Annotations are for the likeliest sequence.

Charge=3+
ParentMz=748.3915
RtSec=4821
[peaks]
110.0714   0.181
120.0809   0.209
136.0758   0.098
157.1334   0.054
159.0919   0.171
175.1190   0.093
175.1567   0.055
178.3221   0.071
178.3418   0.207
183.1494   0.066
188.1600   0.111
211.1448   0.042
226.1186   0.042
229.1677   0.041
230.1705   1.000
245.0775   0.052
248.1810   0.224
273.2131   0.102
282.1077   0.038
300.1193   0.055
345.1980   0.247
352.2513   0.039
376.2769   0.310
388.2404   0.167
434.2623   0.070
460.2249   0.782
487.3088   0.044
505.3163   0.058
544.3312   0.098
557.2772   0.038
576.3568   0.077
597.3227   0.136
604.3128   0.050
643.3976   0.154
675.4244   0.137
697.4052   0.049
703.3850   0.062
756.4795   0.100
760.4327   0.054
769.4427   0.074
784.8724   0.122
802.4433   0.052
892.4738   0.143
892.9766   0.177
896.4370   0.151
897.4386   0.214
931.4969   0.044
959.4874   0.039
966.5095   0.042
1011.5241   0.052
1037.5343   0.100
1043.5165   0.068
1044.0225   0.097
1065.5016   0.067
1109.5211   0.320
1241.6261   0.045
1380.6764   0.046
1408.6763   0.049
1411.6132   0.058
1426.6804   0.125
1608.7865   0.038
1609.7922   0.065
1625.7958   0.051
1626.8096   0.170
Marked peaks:
230.1705	tag ion
460.2249	b2+
376.2769	y1+
345.1980	b1+
120.0809	imm(F)
892.9766	y14++ M+1
892.4738	y14++
675.4244	y4+
576.3568	y3+
505.3163	y2+
487.3088	y2-H2O+
557.2772	b3+
Possible sequences:
- (+229.16)-DDPLTNLNTAFDVAEK(+229.16) plus a sodium ion in place of a proton (+21.982 Da), site not determined [90%]
Protein match: Alpha-actinin-1 (ACTN1, P12814); Precursor neutral mass: 2242.153 Da

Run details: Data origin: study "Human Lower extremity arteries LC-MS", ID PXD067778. Organism: Homo sapiens. Lower extremity artery tissue from amputations; proteins digested and TMT6-labelled, pooled, analysed by LC-MS/MS on a TripleTOF 5600 with a 95 min gradient, two repeat injections. Experimental condition: material: lower extremity artery. Protein digestion was performed with trypsin. Fragment spectra were generated by HCD and measured on TripleTOF 5600.